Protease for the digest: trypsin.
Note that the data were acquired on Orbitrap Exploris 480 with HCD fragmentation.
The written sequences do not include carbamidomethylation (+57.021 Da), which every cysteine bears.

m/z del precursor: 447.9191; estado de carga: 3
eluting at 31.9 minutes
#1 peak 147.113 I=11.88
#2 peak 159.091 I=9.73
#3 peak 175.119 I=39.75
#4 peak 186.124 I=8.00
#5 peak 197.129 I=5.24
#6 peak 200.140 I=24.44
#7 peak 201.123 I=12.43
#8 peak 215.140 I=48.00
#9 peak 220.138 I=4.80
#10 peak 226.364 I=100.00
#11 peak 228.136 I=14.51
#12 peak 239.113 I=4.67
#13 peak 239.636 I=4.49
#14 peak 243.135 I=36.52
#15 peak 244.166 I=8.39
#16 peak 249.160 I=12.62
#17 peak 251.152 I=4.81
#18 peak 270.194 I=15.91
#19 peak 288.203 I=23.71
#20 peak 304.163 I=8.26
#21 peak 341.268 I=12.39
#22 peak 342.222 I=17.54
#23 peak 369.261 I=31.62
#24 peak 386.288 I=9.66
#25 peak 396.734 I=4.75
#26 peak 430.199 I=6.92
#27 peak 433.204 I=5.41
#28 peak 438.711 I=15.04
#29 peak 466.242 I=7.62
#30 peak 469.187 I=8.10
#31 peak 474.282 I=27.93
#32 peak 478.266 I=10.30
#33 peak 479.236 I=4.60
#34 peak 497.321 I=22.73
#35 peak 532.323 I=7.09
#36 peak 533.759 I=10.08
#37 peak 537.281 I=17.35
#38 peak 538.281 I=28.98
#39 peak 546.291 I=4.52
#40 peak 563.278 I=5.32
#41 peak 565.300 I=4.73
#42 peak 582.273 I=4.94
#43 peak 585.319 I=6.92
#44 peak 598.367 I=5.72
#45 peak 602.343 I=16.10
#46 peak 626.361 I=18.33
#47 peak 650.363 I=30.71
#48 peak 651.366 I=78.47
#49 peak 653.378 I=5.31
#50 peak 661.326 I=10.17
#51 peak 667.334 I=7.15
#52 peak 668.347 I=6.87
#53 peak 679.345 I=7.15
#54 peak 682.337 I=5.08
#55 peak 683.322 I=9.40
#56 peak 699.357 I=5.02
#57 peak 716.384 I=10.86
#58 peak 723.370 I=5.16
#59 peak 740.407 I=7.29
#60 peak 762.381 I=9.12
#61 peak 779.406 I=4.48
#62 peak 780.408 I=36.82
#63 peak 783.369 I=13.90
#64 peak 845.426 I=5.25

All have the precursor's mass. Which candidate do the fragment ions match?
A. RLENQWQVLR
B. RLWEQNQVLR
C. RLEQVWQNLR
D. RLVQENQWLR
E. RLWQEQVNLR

D, that is, RLVQENQWLR. Series b and y, matched ions: 3 for A, 4 for B, 5 for C, 12 for D and 3 for E.

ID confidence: confident
Assignments: 175.12 is y1+; 288.20 is y2+; 474.28 is y3+; 602.34 is y4+; 716.38 is y5+; 845.43 is y6+; 270.19 is b2+; 369.26 is b3+; 497.32 is b4+; 249.16 is b4++; 626.36 is b5+; 740.41 is b6+; 585.32 is y4-NH3+; 699.36 is y5-NH3+; 341.27 is a3+; 598.37 is a5+; 159.09 is imm W
Probable co-eluting peptide: HEAMITDLEER, 3+, precursor 448.55. Ions: 304.16 is y2+; 433.20 is y3+; 469.19 is b4+; 546.29 is y4+; 582.27 is b5+; 683.32 is b6+